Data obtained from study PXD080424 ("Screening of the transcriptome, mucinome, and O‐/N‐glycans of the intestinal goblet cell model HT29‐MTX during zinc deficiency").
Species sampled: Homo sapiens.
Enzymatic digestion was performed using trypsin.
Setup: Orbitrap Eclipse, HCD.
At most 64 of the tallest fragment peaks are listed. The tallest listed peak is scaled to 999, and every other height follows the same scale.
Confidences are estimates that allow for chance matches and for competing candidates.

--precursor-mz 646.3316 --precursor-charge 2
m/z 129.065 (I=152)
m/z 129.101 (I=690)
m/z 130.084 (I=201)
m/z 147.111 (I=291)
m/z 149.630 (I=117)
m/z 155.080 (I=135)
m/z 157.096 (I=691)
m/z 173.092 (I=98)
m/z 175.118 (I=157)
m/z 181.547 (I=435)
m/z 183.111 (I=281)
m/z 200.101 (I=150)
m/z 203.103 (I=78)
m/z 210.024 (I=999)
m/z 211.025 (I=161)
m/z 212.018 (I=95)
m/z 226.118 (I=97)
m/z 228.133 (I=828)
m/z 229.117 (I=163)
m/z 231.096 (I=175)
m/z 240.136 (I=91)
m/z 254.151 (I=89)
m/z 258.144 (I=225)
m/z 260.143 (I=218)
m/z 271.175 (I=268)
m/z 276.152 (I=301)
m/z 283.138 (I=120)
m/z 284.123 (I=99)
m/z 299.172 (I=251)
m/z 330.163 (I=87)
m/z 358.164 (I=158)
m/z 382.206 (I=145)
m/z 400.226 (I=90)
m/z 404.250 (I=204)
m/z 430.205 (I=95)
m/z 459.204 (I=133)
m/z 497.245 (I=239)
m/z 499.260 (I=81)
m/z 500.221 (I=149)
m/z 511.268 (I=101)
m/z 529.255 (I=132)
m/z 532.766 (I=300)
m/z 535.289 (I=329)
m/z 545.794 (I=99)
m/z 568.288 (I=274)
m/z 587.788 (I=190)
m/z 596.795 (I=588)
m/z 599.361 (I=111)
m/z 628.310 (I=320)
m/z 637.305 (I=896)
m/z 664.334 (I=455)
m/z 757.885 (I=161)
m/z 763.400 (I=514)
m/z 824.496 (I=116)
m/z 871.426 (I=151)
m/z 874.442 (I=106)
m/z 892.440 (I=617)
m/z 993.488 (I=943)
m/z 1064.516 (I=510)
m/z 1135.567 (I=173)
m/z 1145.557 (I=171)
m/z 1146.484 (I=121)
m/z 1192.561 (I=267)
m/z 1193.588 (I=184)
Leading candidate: QVATDALVAM[Oxidation]EK
Confidence in the match: uncertain
Other candidates: -
Fragment annotation: 993.49 [y9], 228.13 [b2], 129.10 [y1-H2O], 892.44 [y8], 1064.52 [y10], 276.15 [y2], 532.77 [y10(2+)], 147.11 [y1], 271.18 [a3], 299.17 [b3], 497.25 [y9(2+)], 258.14 [y2-H2O], 130.08 [y1-NH3], 1145.56 [b11], 382.21 [b4-H2O], 874.44 [y8-H2O], 400.23 [b4]